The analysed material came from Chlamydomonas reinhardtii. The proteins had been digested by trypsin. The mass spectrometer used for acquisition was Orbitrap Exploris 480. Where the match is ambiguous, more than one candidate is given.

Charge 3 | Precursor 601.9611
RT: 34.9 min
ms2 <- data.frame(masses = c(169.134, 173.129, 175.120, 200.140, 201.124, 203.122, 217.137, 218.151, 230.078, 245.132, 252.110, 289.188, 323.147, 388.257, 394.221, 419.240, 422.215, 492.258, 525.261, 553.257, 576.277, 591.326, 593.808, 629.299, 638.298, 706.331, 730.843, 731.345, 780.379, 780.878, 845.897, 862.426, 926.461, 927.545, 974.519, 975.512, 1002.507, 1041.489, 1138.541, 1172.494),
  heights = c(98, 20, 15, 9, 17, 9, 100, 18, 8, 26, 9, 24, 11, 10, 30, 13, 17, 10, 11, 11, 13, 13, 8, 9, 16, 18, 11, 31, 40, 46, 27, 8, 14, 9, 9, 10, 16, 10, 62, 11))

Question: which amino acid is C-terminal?
It is lysine (K).

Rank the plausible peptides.
IMVANHPDSGGSSYVAAK (very strong)

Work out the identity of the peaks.
| m/z | ion |
|---|---|
| 200.14 | y2-H2O |
| 201.12 | y2-NH3 |
| 217.14 | a2 |
| 218.15 | y2 |
| 245.13 | b2 |
| 252.11 | int(NH) |
| 289.19 | y3 |
| 323.15 | int(ANH) |
| 388.26 | y4 |
| 422.22 | int(VANH) |
| 629.30 | y13-H2O(2+) |
| 638.30 | y13(2+) |
| 730.84 | y15(2+) |
| 780.38 | y16(2+) |
| 780.88 | y16(2+)+i |
| 845.90 | y17(2+) |
| 926.46 | y10 |
| 1041.49 | y11 |
| 1138.54 | y12 |

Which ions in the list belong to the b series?
b2.